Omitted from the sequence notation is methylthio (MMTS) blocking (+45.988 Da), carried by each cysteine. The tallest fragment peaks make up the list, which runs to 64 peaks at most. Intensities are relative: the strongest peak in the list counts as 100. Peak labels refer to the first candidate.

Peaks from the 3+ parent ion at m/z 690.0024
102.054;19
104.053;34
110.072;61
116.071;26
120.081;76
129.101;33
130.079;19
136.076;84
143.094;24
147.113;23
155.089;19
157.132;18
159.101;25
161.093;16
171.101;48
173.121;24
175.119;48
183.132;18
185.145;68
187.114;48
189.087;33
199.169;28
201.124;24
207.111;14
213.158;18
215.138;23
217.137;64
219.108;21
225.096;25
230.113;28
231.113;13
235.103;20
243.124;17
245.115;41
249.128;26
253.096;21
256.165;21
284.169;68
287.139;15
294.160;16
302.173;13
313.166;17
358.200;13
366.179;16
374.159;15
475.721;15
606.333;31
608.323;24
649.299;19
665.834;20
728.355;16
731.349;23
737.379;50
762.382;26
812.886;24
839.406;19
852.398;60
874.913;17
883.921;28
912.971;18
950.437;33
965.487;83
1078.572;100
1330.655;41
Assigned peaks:
- y1 +R, 175.12
- y6, 606.33
- y7 +M, 737.38
- y8 +D, 852.40
- y9 +I, 965.49
- y10 +L, 1078.57
- y11++ +H, 608.32
- y12 +N[+0.9840], 1330.66
- y12++, 665.83
- y13++ +M, 731.35
- y14++ +Y, 812.89
- y16++ +AA, 883.92
- b2 +ST, 189.09
- b3 +I, 302.17
- y15-H2O++, 839.41
- y16-H2O++, 874.91
- a2, 161.09
- internal TI, 215.14
- internal IAA, 256.17
- internal N[+0.9840]HL, 366.18
- immonium M, 104.05
- immonium H, 110.07
- immonium F, 120.08
- immonium Y, 136.08
Best candidate: STIAAYMN[+0.9840]HLIDMGVAGFR, very strong, 98%
Modifications: deamidation on N8
Molecular formula: C91H142N24O27S2
Intensity explained: 48%

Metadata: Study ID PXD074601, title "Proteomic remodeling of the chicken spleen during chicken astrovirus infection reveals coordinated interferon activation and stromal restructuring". Organism of origin: Gallus gallus. Sample conditions: strain: specific-pathogen-free White Leghorn; material: spleen; time: 4 days post-infection. Digestion protease: trypsin. Tandem mass spectra were obtained on Q Exactive.